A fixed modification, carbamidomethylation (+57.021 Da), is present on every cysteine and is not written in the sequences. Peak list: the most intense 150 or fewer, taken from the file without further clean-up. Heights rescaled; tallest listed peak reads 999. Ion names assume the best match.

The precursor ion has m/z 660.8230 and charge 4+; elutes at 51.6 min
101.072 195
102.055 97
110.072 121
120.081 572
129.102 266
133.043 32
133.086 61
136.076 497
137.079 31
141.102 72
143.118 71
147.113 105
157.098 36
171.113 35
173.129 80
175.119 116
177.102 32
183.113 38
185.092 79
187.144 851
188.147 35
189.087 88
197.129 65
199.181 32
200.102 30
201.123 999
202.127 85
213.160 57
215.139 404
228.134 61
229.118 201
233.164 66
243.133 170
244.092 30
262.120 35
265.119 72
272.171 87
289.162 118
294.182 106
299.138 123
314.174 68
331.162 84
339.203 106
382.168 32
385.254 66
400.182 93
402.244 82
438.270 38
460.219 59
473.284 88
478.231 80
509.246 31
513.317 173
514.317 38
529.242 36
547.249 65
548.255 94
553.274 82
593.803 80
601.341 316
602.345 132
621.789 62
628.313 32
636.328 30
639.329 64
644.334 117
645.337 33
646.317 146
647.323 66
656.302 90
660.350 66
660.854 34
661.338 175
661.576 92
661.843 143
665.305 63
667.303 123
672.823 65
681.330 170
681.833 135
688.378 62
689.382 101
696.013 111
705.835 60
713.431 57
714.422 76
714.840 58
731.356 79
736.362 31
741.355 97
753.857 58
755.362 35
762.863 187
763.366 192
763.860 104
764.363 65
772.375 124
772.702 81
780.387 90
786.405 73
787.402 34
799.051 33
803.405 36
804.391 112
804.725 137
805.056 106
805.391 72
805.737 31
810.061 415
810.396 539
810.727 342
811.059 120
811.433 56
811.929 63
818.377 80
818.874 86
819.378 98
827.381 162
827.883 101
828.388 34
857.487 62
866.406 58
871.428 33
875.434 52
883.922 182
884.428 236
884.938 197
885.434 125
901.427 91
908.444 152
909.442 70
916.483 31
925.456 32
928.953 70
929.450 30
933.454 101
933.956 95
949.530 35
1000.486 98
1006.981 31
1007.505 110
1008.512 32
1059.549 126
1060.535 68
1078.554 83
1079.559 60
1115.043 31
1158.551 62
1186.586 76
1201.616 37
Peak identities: 147.11: y1+ +K | 294.18: y2+ +F | 688.38: y5+ +HKE | 803.41: y6+ +D | 916.48: y7+ +L | 1201.62: y10+ +GEV | 681.33: y11++ +C | 762.86: y12++ +Y | 827.38: y13++ +E | 883.92: y14++ +L | 933.45: y15++ +V | 772.38: y19+++ | 229.12: b2+ +DL | 129.10: y1-H2O+ | 672.82: y11-NH3++ | 753.86: y12-H2O++ | 818.38: y13-H2O++ | 201.12: a2+ | 400.18: internal PSNT | 547.25: internal PSNTF | 646.32: internal PSNTFV | 102.06: Imm-E | 110.07: Imm-H | 120.08: Imm-F | 133.04: Imm-C(cam) | 136.08: Imm-Y | 137.08: Imm-Y 13C | 202.13: a2+ 13C | 647.32: internal PSNTFV 13C | 681.83: y11++ 13C | 763.37: y12++ 13C | 818.87: y13-H2O++ 13C | 819.38: y13-H2O++ 13C2 | 827.88: y13++ 13C | 828.39: y13++ 13C2 | 884.43: y14++ 13C | 933.96: y15++ 13C
Candidate: DLPSNTFVLEYCGEVLDHKEFK (99%)
Mods: only the fixed ones
Molecular formula: C119H178N28O38S
Calculated mass: 2639.2578 Da
Explained intensity: 35%
Protein: Histone-lysine N-methyltransferase SETD2 (SETD2, Q9BYW2)
Location: 1569-1590
Organism: Homo sapiens
Order taken from the database: D1-L2, S4-F7, G13-V15, H18-E20

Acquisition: Sample organism: Homo sapiens. Sample details: strain: HEK293T; medium: DMEM with 10% fetal calf serum and 2 mM glutamine; method: Q Exactive, HCD, label-free. Digestion protease: trypsin. Fragmentation was done with HCD.